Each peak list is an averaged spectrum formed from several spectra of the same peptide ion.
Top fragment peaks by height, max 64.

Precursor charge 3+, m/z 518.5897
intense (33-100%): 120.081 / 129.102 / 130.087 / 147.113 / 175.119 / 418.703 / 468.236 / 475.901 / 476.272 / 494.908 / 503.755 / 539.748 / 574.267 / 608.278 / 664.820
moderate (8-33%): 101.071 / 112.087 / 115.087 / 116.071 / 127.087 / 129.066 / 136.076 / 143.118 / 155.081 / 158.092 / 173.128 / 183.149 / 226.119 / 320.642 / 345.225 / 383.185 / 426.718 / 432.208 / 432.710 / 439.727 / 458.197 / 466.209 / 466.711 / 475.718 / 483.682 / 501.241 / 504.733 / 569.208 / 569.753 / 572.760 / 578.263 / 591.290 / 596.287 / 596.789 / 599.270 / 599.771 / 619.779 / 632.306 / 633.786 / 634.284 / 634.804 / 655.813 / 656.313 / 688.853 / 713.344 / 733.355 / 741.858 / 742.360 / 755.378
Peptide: AGPLAGYPVVDMGIR with a potassium ion in place of a proton (+37.956 Da) (unlocalised)
Reliability: firm, 99%
Protein: Elongation factor G (fusA, P0A6M8)
Position in protein: 563-577
Organism: Escherichia coli
Ions assigned: 175.119 (y1), 494.908 (y14+++), 476.272 (y4), 664.820 (y12++), 608.278 (y11++), 475.901 (y13+++), 345.225 (y3), 158.092 (y1-NH3), 742.360 (y14++ iso1), 741.858 (y14++), 101.071 (a2), 599.771 (y11-NH3++), 129.066 (b2), 713.344 (y13++), 572.760 (y10++), 599.270 (y11-H2O++), 136.076 (imm Y), 226.119 (b3), 112.087 (imm R-NH3), 656.313 (y12-NH3++), 655.813 (y12-H2O++), 733.355 (y14-NH3++)

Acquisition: Origin (species): Escherichia coli. Acquired with HCD fragmentation.